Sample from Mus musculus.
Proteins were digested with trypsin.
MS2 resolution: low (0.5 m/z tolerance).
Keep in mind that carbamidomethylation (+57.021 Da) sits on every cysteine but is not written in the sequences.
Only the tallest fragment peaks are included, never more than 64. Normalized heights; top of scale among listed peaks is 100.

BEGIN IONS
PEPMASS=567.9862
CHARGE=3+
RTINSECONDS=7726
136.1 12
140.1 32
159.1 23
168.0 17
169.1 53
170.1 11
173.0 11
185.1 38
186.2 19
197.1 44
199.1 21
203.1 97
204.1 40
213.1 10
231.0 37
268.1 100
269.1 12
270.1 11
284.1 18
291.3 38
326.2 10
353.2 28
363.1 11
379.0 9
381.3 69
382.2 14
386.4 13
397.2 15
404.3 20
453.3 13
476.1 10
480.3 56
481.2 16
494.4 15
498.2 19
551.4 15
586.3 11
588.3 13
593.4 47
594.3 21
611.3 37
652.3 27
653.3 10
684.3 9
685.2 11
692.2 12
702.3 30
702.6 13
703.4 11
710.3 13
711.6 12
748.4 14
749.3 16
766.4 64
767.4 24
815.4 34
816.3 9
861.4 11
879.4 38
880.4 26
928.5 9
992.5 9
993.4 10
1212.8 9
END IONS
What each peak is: a_2 = 203.1; y_2 = 204.1; b_2-H2O = 213.1; b_2 = 231.0; y_3 = 291.3; y_4 = 404.3; b_5-H2O = 480.3; b_5-H2O isotope = 481.2; b_5 = 498.2; y_5 = 551.4; b_6-H2O = 593.4; b_6-H2O isotope = 594.3; b_6 = 611.3; y_6 = 652.3; y_6 isotope = 653.3; b_7 = 710.3; y_7-H2O = 748.4; y_7-NH3 = 749.3; y_7 = 766.4; y_7 isotope = 767.4; y_8-H2O = 861.4; y_8 = 879.4; y_8 isotope = 880.4; y_9 = 992.5
Call: TEPVALVLLNTM(ox)LSGK, 99%
Modified residues: oxidation on M12 | Elemental formula: C75H132N18O24S | Protein match: Leukemia inhibitory factor receptor (Lifr, P42703) | Protein's organism: Mus musculus | Observed mass: 1700.937 Da | Order not fixed by the main ion series: T1-E2, P3-A5, G15-K16